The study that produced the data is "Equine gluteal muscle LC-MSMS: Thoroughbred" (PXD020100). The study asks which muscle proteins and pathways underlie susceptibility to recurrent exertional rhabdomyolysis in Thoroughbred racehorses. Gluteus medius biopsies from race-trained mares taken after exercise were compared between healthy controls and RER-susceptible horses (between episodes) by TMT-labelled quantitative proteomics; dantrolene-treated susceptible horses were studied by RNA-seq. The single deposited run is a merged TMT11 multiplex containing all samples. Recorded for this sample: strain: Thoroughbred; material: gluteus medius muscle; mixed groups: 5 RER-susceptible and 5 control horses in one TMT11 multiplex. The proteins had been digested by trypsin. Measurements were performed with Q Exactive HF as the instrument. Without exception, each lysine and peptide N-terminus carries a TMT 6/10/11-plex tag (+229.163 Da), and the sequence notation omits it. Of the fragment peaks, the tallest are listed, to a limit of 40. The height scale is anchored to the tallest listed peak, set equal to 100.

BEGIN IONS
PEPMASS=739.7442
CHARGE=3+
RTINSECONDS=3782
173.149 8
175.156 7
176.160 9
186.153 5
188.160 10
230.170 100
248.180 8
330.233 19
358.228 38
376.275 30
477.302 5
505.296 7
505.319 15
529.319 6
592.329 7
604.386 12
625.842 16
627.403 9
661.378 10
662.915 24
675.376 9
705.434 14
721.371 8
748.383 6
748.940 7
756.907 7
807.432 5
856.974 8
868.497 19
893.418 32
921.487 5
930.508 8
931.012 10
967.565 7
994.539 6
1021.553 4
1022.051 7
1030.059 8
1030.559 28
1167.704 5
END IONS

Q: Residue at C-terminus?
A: Lysine [K].

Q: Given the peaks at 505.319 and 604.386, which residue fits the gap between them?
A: gap=99.067; residue=valine (V); residue mass=99.068

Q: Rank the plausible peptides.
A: QFSEGDKVYTVEK
P(correct): 99%

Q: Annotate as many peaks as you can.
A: 230.170 whole tag; 330.233 a1+; 358.228 b1+; 376.275 y1+; 477.302 a2+; 505.296 b2+; 505.319 y2+; 592.329 b3+; 604.386 y3+; 625.842 b7++; 662.915 y7++; 675.376 b8++; 705.434 y4+; 721.371 b4+; 748.940 y9++; 756.907 b9++; 807.432 b10++; 856.974 b11++; 868.497 y5+; 893.418 b6+; 921.487 b12++; 930.508 y12++; 931.012 y12++ isotope; 967.565 y6+

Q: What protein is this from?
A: Phosphoglucomutase-1 (PGM1, F6X8Q2), residues 458 to 470.

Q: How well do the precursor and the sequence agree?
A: Compared with the calculated m/z (739.7505), the error amounts to -8.5 ppm.

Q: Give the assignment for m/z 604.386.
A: What appears at m/z 604.386 is y3+, namely the last 3 residues (VEK), charge 1+.

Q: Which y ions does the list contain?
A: y1, y2, y3, y4, y5, y6, y7, y9 and y12.